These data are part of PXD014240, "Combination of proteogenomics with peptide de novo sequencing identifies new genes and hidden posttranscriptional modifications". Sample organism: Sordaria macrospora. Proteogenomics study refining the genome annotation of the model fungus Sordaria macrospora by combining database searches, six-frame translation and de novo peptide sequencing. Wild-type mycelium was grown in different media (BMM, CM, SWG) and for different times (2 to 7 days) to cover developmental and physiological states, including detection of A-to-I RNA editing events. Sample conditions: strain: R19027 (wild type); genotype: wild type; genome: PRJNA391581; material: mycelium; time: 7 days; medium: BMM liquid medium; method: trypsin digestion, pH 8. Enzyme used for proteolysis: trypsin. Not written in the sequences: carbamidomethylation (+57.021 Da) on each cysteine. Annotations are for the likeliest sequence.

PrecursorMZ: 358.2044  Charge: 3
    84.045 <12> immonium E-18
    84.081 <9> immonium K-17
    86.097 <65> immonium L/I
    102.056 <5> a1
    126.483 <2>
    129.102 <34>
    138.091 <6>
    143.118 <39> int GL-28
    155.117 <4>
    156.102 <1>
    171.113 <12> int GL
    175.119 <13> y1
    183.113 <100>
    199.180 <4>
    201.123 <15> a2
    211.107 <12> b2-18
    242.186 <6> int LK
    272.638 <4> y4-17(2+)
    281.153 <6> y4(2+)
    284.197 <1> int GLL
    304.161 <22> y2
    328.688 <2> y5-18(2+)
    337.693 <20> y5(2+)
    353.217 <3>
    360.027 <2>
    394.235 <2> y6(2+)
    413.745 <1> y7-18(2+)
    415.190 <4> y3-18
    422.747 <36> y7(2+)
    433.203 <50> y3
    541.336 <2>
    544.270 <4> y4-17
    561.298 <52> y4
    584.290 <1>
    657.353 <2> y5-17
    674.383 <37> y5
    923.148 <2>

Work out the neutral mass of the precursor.
1071.591 Da, from (m/z − 1.00728) × 3.

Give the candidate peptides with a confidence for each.
EVGLLKEER
Conf.: 0.99
Could also be: -

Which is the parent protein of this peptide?
Protein CASP (SMACR_04463, A0A8S9A133), residues 343 to 351.

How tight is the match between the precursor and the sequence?
The theoretical value, m/z 358.2048, yields a relative error of -1.0 ppm.

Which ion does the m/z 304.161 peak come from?
The ion y2 gives the peak at m/z 304.161; it corresponds to the last 2 residues (ER), charge 1+.